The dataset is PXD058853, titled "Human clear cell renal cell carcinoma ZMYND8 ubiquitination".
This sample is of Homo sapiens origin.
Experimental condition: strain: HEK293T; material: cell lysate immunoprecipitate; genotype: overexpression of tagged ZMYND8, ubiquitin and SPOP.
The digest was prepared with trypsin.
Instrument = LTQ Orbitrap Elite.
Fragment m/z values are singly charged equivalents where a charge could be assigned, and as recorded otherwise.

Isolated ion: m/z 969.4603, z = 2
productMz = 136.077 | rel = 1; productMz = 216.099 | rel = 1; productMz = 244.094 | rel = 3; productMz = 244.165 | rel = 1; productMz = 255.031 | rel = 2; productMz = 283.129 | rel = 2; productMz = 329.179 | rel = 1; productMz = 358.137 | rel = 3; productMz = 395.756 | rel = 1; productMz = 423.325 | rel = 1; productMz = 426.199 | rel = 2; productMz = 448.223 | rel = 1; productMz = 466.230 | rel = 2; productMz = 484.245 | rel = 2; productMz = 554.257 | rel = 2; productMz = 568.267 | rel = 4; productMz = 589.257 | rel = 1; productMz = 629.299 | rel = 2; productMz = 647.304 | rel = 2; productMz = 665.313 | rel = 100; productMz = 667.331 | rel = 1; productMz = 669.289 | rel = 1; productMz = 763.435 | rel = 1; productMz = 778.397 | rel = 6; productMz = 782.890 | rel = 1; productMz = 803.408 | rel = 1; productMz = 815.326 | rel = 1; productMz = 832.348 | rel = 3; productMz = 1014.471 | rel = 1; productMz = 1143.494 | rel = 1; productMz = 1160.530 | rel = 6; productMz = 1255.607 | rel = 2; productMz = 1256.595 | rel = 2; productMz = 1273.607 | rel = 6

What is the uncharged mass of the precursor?
Applying (m/z − 1.00728) × 2 yields 1936.906 Da.

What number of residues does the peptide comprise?
Peptide length = 17 residues.

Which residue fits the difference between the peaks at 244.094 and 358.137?
Here the gap is 114.043, a match for asparagine (N) with its residue mass of 114.043.

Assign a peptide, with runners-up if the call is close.
1) NENPVDYTVQIPPSTTY (prob. 99%)

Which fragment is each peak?
283.129 -> y2, 568.267 -> y5, 665.313 -> y6, 778.397 -> y7, 244.094 -> b2, 358.137 -> b3, 554.257 -> b5, 669.289 -> b6, 832.348 -> b7, 1160.530 -> b10, 1273.607 -> b11, 647.304 -> y6-H2O, 815.326 -> b7-NH3, 1143.494 -> b10-NH3, 1255.607 -> b11-H2O, 1256.595 -> b11-NH3, 216.099 -> a2, 426.199 -> int NPVD, 484.245 -> int PPSTT, 136.077 -> immonium Y